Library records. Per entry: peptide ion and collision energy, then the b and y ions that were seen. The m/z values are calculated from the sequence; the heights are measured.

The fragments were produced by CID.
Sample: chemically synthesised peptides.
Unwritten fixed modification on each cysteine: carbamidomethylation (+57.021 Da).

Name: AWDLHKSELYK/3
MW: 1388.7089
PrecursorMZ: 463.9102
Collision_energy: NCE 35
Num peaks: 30
147.113 1 y1
155.592 1 y2²⁺
212.134 1 y3²⁺
258.124 10 b2
310.176 1 y2
312.150 1 b5²⁺
320.171 1 y5²⁺
373.151 3 b3
376.198 2 b6²⁺
384.219 3 y6²⁺
419.714 1 b7²⁺
423.260 2 y3
452.748 11 y7²⁺
484.235 1 b8²⁺
486.235 1 b4
540.777 1 b9²⁺
552.303 1 y4
566.803 100 y9²⁺
622.309 4 b10²⁺
623.294 2 b5
639.335 4 y5
659.843 19 y10²⁺
751.389 1 b6
767.430 2 y6
838.421 1 b7
904.489 1 y7
967.463 1 b8
1017.573 1 y8
1080.547 1 b9
1132.600 1 y9

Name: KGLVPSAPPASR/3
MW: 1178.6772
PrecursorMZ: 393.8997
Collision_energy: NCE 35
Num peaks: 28
150.108 1 b3²⁺
167.098 1 y3²⁺
175.119 1 y1
186.124 1 b2
215.624 1 y4²⁺
248.168 1 b5²⁺
262.151 1 y2
264.150 100 y5²⁺
291.684 1 b6²⁺
299.669 4 y6²⁺
327.203 5 b7²⁺
333.188 2 y3
375.729 14 b8²⁺
398.276 1 b4
430.241 30 y4
441.246 1 y9²⁺
459.774 1 b10²⁺
495.329 1 b5
497.788 1 y10²⁺
526.298 1 y11²⁺
527.294 25 y5
582.361 4 b6
598.331 1 y6
653.398 40 b7
685.363 1 y7
750.451 1 b8
782.416 1 y8
847.504 1 b9

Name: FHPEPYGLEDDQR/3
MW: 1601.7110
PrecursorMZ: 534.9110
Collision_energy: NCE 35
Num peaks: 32
175.119 3 y1
256.119 1 b4²⁺
267.119 1 y4²⁺
285.135 5 b2
303.178 43 y2
331.641 7 y5²⁺
382.187 1 b3
386.177 6 b6²⁺
388.183 13 y6²⁺
414.687 6 b7²⁺
416.693 13 y7²⁺
418.204 13 y3
471.229 100 b8²⁺
498.225 1 y8²⁺
511.230 4 b4
546.751 3 y9²⁺
593.264 16 b10²⁺
608.283 3 b5
611.273 1 y10²⁺
650.778 13 b11²⁺
659.799 8 y11²⁺
662.274 65 y5
714.807 6 b12²⁺
728.329 1 y12²⁺
771.346 17 b6
775.358 4 y6
828.367 24 b7
832.380 8 y7
941.452 14 b8
995.443 1 y8
1070.494 1 b9
1092.496 1 y9

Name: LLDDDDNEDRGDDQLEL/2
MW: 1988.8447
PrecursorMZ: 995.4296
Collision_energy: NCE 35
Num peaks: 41
342.202 4 b3
374.229 3 y3
457.229 3 b4
473.235 1 y8²⁺
502.287 2 y4
572.256 4 b5
595.270 1 y10²⁺
601.252 1 b10²⁺
617.314 2 y5
652.292 1 y11²⁺
687.276 9 b12²⁺
687.283 9 b6
709.805 2 y12²⁺
732.341 2 y6
744.790 5 b13²⁺
767.319 7 y13²⁺
789.362 3 y7
801.326 3 b7
808.819 29 b14²⁺
824.832 3 y14²⁺
865.361 41 b15²⁺
882.346 8 y15²⁺
929.882 100 b16²⁺
930.369 100 b8
938.888 5 y16²⁺
945.464 11 y8
1045.396 7 b9
1060.491 9 y9
1189.533 4 y10
1201.497 11 b10
1258.518 3 b11
1303.576 7 y11
1373.545 12 b12
1418.603 5 y12
1488.572 14 b13
1533.630 3 y13
1616.631 15 b14
1648.657 3 y14
1729.715 10 b15
1763.684 3 y15
1858.757 1 b16

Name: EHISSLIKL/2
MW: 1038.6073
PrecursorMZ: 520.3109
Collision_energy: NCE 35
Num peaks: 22
234.116 1 b4²⁺
260.197 64 y2
267.109 31 b2
287.202 1 y5²⁺
330.718 1 y6²⁺
334.174 7 b6²⁺
373.281 15 y3
380.193 32 b3
387.260 1 y7²⁺
390.716 1 b7²⁺
454.764 33 b8²⁺
455.790 24 y8²⁺
467.225 3 b4
486.365 10 y4
554.257 1 b5
573.397 20 y5
660.429 100 y6
667.341 13 b6
773.513 82 y7
780.425 77 b7
908.520 7 b8
910.572 1 y8

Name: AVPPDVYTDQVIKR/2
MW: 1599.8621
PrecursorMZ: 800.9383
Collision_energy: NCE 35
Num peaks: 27
268.166 1 b3
303.214 1 y2
365.218 1 b4
416.298 1 y3
480.245 1 b5
515.366 1 y4
561.319 1 y9²⁺
579.314 1 b6
618.833 1 y10²⁺
643.425 2 y5
667.359 1 y11²⁺
715.886 100 y12²⁺
742.377 1 b7
758.452 1 y6
765.420 1 y13²⁺
843.425 1 b8
859.500 1 y7
958.452 1 b9
1022.563 1 y8
1086.510 1 b10
1121.631 1 y9
1185.579 1 b11
1236.658 1 y10
1298.663 1 b12
1333.711 1 y11
1426.758 1 b13
1430.764 1 y12

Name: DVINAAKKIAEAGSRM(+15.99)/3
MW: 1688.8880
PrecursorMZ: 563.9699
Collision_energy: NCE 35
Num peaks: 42
166.053 1 y1
205.097 1 y3²⁺
215.103 22 b2
233.608 1 y4²⁺
269.126 1 y5²⁺
322.154 2 y2
328.187 10 b3
333.647 1 y6²⁺
369.166 2 y7²⁺
409.186 7 y3
420.751 1 b8²⁺
425.708 2 y8²⁺
442.230 6 b4
466.208 50 y4
477.293 18 b9²⁺
489.755 14 y9²⁺
512.811 14 b10²⁺
513.267 23 b5
537.245 59 y5
553.803 12 y10²⁺
577.332 5 b11²⁺
584.304 7 b6
589.322 33 y11²⁺
612.851 15 b12²⁺
624.840 39 y12²⁺
641.362 15 b13²⁺
666.288 41 y6
681.862 71 y13²⁺
712.399 11 b7
737.325 46 y7
738.404 100 y14²⁺
762.928 7 b15²⁺
840.494 12 b8
850.409 10 y8
953.578 3 b9
978.504 6 y9
1024.615 1 b10
1106.599 1 y10
1153.658 1 b11
1177.636 1 y11
1224.695 1 b12
1248.673 1 y12

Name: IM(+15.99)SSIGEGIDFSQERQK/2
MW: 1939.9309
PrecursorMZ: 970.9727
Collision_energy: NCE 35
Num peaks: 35
348.159 2 b3
431.272 9 y3
435.191 1 b4
519.254 1 y8²⁺
548.275 5 b5
560.315 6 y4
604.307 1 y10²⁺
605.296 4 b6
688.374 8 y5
697.339 4 y12²⁺
734.339 6 b7
753.881 3 y13²⁺
775.406 14 y6
791.360 3 b8
833.891 1 b15²⁺
840.913 20 y15²⁺
897.920 4 b16²⁺
904.444 11 b9
914.431 5 y16²⁺
922.474 100 y7
1019.471 30 b10
1037.501 22 y8
1150.585 4 y9
1166.540 2 b11
1207.607 35 y10
1253.572 1 b12
1336.649 5 y11
1381.630 3 b13
1393.671 35 y12
1506.755 7 y13
1510.673 3 b14
1593.787 1 y14
1666.774 3 b15
1680.819 6 y15
1794.833 1 b16